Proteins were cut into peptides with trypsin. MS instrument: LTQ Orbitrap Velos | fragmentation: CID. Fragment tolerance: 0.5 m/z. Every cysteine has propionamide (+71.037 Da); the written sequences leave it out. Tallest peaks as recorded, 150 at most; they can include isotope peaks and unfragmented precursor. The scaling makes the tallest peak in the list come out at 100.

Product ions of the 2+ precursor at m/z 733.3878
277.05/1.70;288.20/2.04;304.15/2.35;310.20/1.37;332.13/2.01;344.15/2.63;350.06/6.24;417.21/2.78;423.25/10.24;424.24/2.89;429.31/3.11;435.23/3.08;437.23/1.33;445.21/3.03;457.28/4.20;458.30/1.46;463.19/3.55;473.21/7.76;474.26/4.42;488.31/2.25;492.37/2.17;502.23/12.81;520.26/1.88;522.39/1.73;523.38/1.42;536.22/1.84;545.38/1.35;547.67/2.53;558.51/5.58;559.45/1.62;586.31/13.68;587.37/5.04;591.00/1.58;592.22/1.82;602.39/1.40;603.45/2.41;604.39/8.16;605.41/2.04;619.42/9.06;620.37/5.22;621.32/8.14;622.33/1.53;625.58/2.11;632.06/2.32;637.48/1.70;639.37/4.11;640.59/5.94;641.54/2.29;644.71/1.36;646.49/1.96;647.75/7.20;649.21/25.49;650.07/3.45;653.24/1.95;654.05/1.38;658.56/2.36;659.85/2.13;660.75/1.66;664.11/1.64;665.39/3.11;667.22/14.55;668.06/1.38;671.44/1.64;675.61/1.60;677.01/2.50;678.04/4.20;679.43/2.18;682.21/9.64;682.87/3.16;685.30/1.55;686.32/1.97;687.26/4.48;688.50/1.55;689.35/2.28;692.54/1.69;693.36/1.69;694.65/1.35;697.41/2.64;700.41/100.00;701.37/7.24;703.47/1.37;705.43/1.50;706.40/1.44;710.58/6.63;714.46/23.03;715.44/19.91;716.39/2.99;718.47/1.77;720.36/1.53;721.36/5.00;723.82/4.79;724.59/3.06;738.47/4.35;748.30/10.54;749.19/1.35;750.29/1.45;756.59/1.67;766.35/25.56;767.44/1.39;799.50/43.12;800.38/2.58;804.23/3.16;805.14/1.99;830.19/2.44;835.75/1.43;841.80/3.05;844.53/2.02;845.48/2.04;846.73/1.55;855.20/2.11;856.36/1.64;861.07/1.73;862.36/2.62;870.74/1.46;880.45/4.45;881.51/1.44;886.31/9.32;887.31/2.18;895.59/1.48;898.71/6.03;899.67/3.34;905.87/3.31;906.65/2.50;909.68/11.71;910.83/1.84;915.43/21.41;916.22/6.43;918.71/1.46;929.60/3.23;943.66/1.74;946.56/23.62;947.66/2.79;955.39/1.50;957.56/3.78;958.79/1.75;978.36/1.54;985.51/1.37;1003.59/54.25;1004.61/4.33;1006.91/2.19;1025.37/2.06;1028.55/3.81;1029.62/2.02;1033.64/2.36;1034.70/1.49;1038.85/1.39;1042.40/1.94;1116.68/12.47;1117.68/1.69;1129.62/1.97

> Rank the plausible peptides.
1) EGYLGFVPDTVLR (confidence 99%)

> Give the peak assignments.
[(700.41, "y6"), (1003.59, "y9"), (799.50, "y7"), (766.35, "b7"), (946.56, "y8"), (667.22, "b6"), (586.31, "y5-17"), (502.23, "b5-18"), (1116.68, "y10"), (748.30, "b7-18"), (701.37, "y6 13C"), (350.06, "b3"), (587.37, "y5-17 13C"), (1004.61, "y9 13C"), (463.19, "b4"), (435.23, "a4"), (445.21, "b4-18"), (947.66, "y8 13C"), (800.38, "y7 13C"), (603.45, "y5"), (488.31, "y4"), (288.20, "y2"), (845.48, "b8-18"), (332.13, "b3-18"), (1117.68, "y10 13C"), (767.44, "b7 13C"), (668.06, "b6 13C"), (749.19, "b7-18 13C")]

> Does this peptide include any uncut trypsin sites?
Zero.